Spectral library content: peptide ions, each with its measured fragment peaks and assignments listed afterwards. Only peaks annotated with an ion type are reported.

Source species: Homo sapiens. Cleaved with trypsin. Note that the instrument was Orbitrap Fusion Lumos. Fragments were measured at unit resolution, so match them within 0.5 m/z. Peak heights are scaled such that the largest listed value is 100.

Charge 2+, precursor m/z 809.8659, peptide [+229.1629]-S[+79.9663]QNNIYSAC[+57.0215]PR
255.1 -> 8 (y2-NH3)
272.1 -> 15 (y2)
397.2 -> 13 (b1)
398.2 -> 2 (b1 isotope)
415.3 -> 8 (y3-NH3)
427.4 -> 10 (b2-H3PO4)
432.3 -> 21 (y3)
503.2 -> 12 (y4)
541.4 -> 6 (b3-H3PO4)
572.3 -> 4 (y5-H2O)
590.3 -> 44 (y5)
591.4 -> 3 (y5 isotope)
639.2 -> 8 (b3)
655.4 -> 14 (b4-H3PO4)
753.4 -> 67 (y6 or b4)
768.4 -> 17 (b5-H3PO4)
801.2 -> 100 (p-H2O^2+)
866.5 -> 40 (y7 or b5)
931.5 -> 13 (b6-H3PO4)
980.5 -> 17 (y8)
1018.5 -> 8 (b7-H3PO4)
1029.4 -> 16 (b6)
1089.7 -> 14 (b8-H3PO4)
1094.5 -> 16 (y9)
1169.5 -> 7 (b8-H2O)
1187.6 -> 5 (b8)
1204.5 -> 5 (y10-H2O)
1205.5 -> 5 (y10-NH3)
1222.6 -> 32 (y10)
1249.6 -> 20 (b9-H3PO4)
1346.6 -> 47 (b10-H3PO4)
1347.6 -> 12 (b9)
Posterior probability: 99%